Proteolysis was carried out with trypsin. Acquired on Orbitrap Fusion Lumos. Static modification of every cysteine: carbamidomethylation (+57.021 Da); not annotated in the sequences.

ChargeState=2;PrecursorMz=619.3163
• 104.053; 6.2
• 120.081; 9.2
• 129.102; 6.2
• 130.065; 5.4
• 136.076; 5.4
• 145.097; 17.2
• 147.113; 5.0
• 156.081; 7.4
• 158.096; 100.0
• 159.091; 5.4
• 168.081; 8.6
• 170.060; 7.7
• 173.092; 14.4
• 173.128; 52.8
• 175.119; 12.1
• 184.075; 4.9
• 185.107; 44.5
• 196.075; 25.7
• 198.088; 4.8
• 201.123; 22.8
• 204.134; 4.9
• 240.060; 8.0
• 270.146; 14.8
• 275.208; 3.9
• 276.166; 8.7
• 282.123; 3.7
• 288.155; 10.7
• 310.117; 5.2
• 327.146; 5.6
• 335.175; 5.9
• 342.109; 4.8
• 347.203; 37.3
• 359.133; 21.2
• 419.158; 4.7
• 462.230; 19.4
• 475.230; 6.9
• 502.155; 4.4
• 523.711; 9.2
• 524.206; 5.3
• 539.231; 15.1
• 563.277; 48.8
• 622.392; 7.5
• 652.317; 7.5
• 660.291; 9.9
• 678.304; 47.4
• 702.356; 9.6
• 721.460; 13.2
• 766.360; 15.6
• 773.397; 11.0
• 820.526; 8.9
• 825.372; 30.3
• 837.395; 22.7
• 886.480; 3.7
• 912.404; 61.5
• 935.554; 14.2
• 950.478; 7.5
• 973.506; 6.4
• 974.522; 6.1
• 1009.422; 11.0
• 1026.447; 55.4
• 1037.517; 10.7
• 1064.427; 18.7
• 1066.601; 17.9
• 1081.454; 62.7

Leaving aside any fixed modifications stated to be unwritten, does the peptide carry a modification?
Yes, namely oxidation on M9.

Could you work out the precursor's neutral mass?
1236.618 Da, the result of (m/z minus 1.00728) times 2.

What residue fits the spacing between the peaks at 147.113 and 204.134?
The gap equals 57.021 and corresponds to glycine (G), which has a residue mass of 57.021.

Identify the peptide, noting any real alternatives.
{"SLSLANLGM(+15.99)MGK": "90%", "SLSLANLGMM(+15.99)GK": "5%"}

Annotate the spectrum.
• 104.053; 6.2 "imm M"
• 120.081; 9.2 "?"
• 129.102; 6.2 "y1-H2O"
• 130.065; 5.4 "?"
• 136.076; 5.4 "?"
• 145.097; 17.2 "?"
• 147.113; 5.0 "y1"
• 156.081; 7.4 "?"
• 158.096; 100.0 "?"
• 159.091; 5.4 "?"
• 168.081; 8.6 "?"
• 170.060; 7.7 "?"
• 173.092; 14.4 "?"
• 173.128; 52.8 "a2"
• 175.119; 12.1 "?"
• 184.075; 4.9 "?"
• 185.107; 44.5 "?"
• 196.075; 25.7 "?"
• 198.088; 4.8 "?"
• 201.123; 22.8 "b2"
• 204.134; 4.9 "y2"
• 240.060; 8.0 "?"
• 270.146; 14.8 "b3-H2O"
• 275.208; 3.9 "?"
• 276.166; 8.7 "?"
• 282.123; 3.7 "?"
• 288.155; 10.7 "b3"
• 310.117; 5.2 "?"
• 327.146; 5.6 "?"
• 335.175; 5.9 "y3"
• 342.109; 4.8 "?"
• 347.203; 37.3 "?"
• 359.133; 21.2 "?"
• 419.158; 4.7 "?"
• 462.230; 19.4 "?"
• 475.230; 6.9 "y5-CH4SO"
• 502.155; 4.4 "?"
• 523.711; 9.2 "?"
• 524.206; 5.3 "?"
• 539.231; 15.1 "y5"
• 563.277; 48.8 "?"
• 622.392; 7.5 "?"
• 652.317; 7.5 "y6"
• 660.291; 9.9 "?"
• 678.304; 47.4 "?"
• 702.356; 9.6 "y7-CH4SO"
• 721.460; 13.2 "?"
• 766.360; 15.6 "y7"
• 773.397; 11.0 "y8-CH4SO"
• 820.526; 8.9 "?"
• 825.372; 30.3 "?"
• 837.395; 22.7 "y8"
• 886.480; 3.7 "y9-CH4SO"
• 912.404; 61.5 "?"
• 935.554; 14.2 "?"
• 950.478; 7.5 "y9"
• 973.506; 6.4 "?"
• 974.522; 6.1 "?"
• 1009.422; 11.0 "?"
• 1026.447; 55.4 "?"
• 1037.517; 10.7 "y10"
• 1064.427; 18.7 "?"
• 1066.601; 17.9 "?"
• 1081.454; 62.7 "?"

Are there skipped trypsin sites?
No.